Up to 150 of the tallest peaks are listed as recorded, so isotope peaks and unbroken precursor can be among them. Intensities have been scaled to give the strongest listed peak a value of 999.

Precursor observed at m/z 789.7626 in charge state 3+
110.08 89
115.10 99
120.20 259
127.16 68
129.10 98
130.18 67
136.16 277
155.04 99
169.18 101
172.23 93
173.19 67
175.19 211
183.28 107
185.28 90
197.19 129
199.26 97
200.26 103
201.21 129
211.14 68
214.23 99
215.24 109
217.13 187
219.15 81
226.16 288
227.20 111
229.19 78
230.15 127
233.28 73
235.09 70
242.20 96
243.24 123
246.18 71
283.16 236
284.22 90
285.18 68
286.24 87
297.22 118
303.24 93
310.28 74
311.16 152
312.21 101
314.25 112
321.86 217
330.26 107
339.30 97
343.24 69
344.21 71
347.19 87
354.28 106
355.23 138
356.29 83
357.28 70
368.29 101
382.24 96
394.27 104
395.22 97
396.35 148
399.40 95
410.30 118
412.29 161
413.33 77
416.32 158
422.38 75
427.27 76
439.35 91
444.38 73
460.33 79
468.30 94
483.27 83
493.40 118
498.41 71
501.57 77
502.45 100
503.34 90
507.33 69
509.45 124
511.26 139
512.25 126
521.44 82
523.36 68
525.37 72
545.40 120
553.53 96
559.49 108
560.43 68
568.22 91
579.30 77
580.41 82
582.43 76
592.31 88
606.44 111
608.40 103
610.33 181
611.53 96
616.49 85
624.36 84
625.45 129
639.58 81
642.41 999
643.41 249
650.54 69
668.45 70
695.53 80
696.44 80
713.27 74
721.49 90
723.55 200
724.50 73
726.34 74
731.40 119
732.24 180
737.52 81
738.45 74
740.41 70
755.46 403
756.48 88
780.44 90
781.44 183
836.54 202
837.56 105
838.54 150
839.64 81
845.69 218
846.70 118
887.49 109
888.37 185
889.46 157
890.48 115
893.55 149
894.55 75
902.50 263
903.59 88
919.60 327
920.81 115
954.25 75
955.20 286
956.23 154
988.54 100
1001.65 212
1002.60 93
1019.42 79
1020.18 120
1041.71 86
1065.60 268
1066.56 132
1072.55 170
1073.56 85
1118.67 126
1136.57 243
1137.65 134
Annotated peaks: 175.19 (y1 +R), 303.24 (y2 +Q), 416.32 (y3 +I), 545.40 (y4 +E), 642.41 (y5 +P), 755.46 (y6 +L), 902.50 (y7 +M(ox)), 1065.60 (y8 +Y), 1136.57 (y9 +A), 155.04 (b2 +GP), 226.16 (b3 +A), 297.22 (b4 +A), 412.29 (b5 +D), 511.26 (b6 +V), 610.33 (b7 +V), 836.54 (b9 +LL), 893.55 (b10 +G), 1118.67 (b12 +PQ), 616.49 (b13^2 +I), 286.24 (y2-NH3), 624.36 (y5-H2O), 737.52 (y6-H2O), 394.27 (b5-H2O), 127.16 (a2), 136.16 (imm. Y), 611.53 (b7 isotope), 643.41 (y5 isotope), 756.48 (y6 isotope), 837.56 (b9 isotope), 894.55 (b10 isotope), 903.59 (y7 isotope), 1066.56 (y8 isotope), 1137.65 (y9 isotope)
Top candidate: GPAADVVLLGPQIAYM(ox)LPEIQR, almost certain, 99%
Mods: oxidation on M16; Elemental formula: C107H175N27O31S; Calculated monoisotopic mass: 2366.2668 Da; Explained intensity: 32%; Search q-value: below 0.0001; Neutral mass: 2366.266 Da; Order not shown by the fragments: G1-P2, P11-Q12

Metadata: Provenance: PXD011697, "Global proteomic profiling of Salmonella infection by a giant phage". Sample details: organism: Salmonella enterica serovar Typhimurium; material: cells; medium: M9CA medium with glucose. Proteins were digested with trypsin. Data acquired on Orbitrap Fusion Lumos. The fragment scans are low resolution (about ±0.5 m/z).